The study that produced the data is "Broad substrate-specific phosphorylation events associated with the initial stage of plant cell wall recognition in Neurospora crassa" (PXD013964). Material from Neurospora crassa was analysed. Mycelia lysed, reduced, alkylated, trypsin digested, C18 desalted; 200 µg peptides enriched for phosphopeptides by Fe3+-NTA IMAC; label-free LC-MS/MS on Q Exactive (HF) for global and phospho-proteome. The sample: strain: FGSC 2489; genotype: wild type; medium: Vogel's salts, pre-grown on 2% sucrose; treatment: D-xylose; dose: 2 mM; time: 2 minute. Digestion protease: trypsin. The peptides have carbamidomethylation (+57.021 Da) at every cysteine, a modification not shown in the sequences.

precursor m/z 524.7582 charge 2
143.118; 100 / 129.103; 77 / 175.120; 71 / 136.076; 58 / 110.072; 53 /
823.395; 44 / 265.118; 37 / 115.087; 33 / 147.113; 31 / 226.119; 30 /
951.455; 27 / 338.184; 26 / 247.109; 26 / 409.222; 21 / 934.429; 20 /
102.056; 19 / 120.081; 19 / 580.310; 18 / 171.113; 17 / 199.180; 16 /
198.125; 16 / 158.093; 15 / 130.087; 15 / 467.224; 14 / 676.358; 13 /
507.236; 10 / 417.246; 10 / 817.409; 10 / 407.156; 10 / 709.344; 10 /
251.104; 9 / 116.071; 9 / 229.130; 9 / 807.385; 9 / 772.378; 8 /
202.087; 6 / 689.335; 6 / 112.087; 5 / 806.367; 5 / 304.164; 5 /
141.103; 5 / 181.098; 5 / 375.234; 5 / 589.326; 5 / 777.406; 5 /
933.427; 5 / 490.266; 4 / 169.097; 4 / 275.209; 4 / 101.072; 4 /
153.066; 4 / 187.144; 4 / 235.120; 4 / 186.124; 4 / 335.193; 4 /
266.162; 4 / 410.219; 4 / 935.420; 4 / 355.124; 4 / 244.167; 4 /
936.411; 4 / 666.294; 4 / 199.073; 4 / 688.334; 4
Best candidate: PQNEYIER
Estimated confidence: confident
Error: +3.2 ppm; Explained intensity: 36%; Bond coverage: 6 of 7; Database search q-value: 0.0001; Protein match: Ribosome biogenesis protein nsa2 (rbg-52, Q7SGE1); Residues: 2-9; Taxon: Neurospora crassa; Measured neutral mass: 1047.502 Da; Residues the ladder does not order: N3-E4
Peak annotations: 101.072 = imm. Q, 102.056 = imm. E, 112.087 = imm. R-NH3, 136.076 = imm. Y, 158.093 = y1-NH3, 175.120 = y1, 198.125 = a2, 226.119 = b2, 304.164 = y2, 407.156 = int(NEY), 417.246 = y3, 467.224 = y7-H2O++, 580.310 = y4, 806.367 = y6-NH3, 823.395 = y6, 934.429 = y7-NH3, 951.455 = y7